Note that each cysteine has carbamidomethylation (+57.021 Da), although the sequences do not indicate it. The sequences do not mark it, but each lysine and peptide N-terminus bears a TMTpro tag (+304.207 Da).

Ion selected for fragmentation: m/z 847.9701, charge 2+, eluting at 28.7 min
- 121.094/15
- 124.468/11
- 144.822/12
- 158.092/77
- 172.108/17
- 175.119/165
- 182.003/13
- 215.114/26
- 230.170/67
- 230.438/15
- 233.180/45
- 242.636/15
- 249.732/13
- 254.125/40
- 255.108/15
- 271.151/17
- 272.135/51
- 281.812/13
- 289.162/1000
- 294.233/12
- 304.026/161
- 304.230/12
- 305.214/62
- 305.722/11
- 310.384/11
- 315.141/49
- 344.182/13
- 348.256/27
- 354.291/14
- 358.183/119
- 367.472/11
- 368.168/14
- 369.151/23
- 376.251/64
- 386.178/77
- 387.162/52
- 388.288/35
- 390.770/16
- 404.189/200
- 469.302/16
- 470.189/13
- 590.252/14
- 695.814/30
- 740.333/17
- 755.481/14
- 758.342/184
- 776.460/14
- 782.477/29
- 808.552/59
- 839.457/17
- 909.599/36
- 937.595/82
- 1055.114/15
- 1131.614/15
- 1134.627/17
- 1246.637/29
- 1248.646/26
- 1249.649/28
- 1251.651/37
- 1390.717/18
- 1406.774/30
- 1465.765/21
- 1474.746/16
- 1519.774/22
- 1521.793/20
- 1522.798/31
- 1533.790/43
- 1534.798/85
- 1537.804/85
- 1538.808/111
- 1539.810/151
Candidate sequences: {"AKEPAGEN(+0.98)GGR": "secure, 99%"}
Modifications: deamidation on N8 | Calculated mass: 1693.9244 Da | Precursor mass error: +0.7 ppm | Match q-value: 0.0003 | Species: Rattus norvegicus | Precursor neutral mass: 1693.926 Da
Marked peaks: y1 +R (175.119), y3 +GG (289.162), y4 +N(+0.98) (404.189), y6 +GE (590.252), y8 +PA (758.342), b1 +A (376.251), b2 +K (808.552), b3 +E (937.595), b8 (1406.774), y1-NH3 (158.092), y2-NH3 (215.114), y3-H2O (271.151), y3-NH3 (272.135), y4-H2O (386.178), y4-NH3 (387.162), y8-H2O (740.333), a1 (348.256), a3 (909.599), precursor-NH3^2 (839.457), internal-PAGEN(+0.98) (470.189), cleaved tag (305.214)

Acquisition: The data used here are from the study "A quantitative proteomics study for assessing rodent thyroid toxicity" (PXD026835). This sample is of Rattus norvegicus origin. The sample: strain: Wistar (RjHan:WI), male; material: liver; fraction: 2. Enzyme: trypsin. Fragmentation by HCD; spectra measured on Q Exactive HF.